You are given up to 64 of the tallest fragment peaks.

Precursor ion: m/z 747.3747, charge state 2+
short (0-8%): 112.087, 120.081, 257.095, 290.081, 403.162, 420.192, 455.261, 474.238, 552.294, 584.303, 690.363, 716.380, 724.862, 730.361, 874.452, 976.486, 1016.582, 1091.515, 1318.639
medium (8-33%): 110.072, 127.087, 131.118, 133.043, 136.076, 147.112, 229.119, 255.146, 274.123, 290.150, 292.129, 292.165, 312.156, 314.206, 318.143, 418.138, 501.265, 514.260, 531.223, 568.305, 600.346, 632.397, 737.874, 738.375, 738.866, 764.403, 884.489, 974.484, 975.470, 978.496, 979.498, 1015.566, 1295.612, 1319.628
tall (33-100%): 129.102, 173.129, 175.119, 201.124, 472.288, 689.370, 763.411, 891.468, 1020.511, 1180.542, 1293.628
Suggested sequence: TVLC[+57.0215]EQYQPSLR
Estimated probability: 99%
Theoretical neutral mass: 1492.7344 Da
Bonds covered: 8 of 11
Protein match: Golgi to ER traffic protein 4 homolog (GET4, Q7L5D6)
Protein positions: 256-267
Measured neutral mass: 1492.735 Da
Residues whose order the peaks leave open: T1-V2, P9-L11
Fragment assignments: Imm-R-NH3 = 112.087, Imm-C(cam) = 133.043, Imm-Y = 136.076, a(2)+ = 173.129, y(1)+ = 175.119, b(2)+ = 201.124, int. LC[+57.0215] = 274.123, int. C[+57.0215]E = 290.081, int. QY = 292.129, b(3)+ = 314.206, int. LC[+57.0215]E = 403.162, int. C[+57.0215]EQ = 418.138, y(4)-NH3+ = 455.261, y(4)+ = 472.288, b(4)+ = 474.238, int. LC[+57.0215]EQ = 531.223, y(5)+ = 600.346, precursor-H2O++ = 738.375, precursor-NH3++ = 738.866, y(6)+ = 763.411, y(7)+ = 891.468, y(8)+ = 1020.511, y(9)+ = 1180.542, y(10)+ = 1293.628, b(11)+ = 1319.628

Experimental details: Sample from Homo sapiens. Sample details: run type: fraction series; strain: Hep3B; material: cells; health: hepatocellular carcinoma; method: Q Exactive, data-dependent LC-MS/MS; fraction: fraction 3. For these spectra the fragmentation method was HCD.